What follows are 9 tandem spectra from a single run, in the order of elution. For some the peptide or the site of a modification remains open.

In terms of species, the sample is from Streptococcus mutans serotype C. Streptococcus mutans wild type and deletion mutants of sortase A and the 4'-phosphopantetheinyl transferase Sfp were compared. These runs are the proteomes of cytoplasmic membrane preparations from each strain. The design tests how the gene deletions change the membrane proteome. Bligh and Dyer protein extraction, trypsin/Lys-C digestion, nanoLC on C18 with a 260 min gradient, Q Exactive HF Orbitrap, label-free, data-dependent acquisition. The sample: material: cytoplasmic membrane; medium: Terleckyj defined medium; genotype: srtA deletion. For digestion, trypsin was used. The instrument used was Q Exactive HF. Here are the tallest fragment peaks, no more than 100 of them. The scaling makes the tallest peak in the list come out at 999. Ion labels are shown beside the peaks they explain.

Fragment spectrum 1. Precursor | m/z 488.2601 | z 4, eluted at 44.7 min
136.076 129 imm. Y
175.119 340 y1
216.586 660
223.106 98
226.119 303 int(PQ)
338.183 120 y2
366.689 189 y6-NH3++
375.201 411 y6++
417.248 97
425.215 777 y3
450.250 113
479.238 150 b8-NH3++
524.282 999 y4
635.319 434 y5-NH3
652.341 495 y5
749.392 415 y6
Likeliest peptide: REFKVEANVGAPQVSYR, 0.90

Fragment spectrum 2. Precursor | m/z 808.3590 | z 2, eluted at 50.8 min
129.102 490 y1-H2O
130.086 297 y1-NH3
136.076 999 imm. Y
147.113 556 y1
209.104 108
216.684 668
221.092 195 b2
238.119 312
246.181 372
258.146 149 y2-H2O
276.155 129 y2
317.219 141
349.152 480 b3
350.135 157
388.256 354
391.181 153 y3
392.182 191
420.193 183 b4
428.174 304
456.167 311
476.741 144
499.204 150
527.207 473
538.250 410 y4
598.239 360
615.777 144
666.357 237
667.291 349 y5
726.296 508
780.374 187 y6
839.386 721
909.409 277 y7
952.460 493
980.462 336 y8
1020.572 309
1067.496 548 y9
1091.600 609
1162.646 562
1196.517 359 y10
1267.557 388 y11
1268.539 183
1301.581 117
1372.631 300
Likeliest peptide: YGQAESAEIEFDEK, 0.99

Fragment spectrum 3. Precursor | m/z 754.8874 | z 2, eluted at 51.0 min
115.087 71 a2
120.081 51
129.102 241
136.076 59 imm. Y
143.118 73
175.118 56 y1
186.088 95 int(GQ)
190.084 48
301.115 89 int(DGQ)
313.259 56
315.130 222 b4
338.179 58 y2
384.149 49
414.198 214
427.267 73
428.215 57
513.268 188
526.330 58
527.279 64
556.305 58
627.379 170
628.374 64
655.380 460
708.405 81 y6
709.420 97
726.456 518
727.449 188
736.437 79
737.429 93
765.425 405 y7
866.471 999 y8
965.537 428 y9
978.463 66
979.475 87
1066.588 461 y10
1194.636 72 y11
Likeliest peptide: AADGQTVTGGSILYR, 0.99

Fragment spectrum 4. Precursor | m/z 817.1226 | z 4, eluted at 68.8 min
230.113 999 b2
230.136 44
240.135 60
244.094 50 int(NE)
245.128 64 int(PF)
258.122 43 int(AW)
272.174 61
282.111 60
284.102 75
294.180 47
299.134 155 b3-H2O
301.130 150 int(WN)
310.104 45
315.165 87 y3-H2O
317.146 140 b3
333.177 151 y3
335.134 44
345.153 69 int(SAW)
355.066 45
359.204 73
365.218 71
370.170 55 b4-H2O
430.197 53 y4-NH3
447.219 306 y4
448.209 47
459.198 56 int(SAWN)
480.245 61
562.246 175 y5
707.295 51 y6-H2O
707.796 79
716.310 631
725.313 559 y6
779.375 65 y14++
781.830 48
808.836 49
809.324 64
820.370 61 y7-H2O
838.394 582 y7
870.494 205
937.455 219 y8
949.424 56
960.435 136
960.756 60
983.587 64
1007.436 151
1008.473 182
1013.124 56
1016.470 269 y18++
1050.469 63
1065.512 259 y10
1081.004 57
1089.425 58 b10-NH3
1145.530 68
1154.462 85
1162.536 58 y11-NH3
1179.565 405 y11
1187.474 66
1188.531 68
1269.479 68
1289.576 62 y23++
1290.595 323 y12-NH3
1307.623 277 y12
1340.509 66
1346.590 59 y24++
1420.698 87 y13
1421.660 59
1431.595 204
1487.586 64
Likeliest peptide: TQSAWNSDSEKPFDDHLQNGAVLYDNEGK, 0.99

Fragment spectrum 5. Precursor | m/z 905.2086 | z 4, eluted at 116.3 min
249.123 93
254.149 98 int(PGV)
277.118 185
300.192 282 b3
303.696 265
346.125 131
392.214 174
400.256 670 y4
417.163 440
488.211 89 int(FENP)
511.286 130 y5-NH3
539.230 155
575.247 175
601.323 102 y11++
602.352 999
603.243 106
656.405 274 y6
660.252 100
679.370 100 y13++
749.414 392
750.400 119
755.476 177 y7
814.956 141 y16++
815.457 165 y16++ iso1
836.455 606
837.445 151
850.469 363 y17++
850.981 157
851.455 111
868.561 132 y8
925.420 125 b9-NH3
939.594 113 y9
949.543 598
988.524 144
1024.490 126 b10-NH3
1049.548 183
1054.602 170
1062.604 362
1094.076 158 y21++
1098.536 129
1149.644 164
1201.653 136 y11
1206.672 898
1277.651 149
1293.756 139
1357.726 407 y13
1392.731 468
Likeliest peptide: TVVWNGPMGVFENPDFQAGTIGVM[Oxidation]DAIVKQPGVK, 0.90

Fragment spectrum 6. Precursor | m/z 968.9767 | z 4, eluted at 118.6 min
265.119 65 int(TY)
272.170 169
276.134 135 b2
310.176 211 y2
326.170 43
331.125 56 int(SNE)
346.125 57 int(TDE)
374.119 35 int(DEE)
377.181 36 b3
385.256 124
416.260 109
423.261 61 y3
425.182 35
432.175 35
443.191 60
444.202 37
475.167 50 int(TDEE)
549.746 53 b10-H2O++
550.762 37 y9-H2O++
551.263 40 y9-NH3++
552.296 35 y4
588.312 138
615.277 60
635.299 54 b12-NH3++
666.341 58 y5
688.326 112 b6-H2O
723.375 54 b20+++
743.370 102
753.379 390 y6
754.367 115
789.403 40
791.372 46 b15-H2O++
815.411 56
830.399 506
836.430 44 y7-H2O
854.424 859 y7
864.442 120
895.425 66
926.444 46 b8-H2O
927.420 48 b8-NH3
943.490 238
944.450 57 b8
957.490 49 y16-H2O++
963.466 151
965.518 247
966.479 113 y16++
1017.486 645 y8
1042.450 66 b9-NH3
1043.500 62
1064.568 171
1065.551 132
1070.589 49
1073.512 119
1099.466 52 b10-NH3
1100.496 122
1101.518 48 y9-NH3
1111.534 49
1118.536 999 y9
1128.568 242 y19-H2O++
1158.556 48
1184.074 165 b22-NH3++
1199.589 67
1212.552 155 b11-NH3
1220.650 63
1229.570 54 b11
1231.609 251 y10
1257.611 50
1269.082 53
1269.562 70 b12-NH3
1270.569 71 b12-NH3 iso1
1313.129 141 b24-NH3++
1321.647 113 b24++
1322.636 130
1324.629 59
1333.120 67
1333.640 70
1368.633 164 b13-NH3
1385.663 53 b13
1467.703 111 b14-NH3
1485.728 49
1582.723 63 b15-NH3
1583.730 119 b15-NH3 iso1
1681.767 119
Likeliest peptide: QFTTLDTHDGIGVVDVKDILTDEEITYTSNELYK, 0.90

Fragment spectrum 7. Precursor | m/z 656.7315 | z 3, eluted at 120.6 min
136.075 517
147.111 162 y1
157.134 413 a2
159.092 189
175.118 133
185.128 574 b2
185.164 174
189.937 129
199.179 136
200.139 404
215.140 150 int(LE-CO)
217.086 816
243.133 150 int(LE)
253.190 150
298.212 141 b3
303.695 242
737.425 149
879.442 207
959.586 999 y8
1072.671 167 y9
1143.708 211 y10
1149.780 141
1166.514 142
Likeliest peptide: LALLEADVALPVVKEFIK, 0.90

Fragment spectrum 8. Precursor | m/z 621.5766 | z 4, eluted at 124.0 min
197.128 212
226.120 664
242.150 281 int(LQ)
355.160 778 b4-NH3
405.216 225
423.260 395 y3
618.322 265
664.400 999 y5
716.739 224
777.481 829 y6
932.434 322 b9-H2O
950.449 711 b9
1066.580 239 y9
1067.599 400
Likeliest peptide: VSANGKEYTPQEISAMILQYLK, 0.60; else other, 0.40

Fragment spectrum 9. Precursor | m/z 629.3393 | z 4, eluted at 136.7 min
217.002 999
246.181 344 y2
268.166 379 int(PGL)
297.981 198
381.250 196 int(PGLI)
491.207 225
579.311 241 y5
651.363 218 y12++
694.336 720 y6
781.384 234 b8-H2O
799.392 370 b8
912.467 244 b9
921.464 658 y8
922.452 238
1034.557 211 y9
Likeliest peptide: QGVQGITDLITSPGLINLDFADVK, 0.90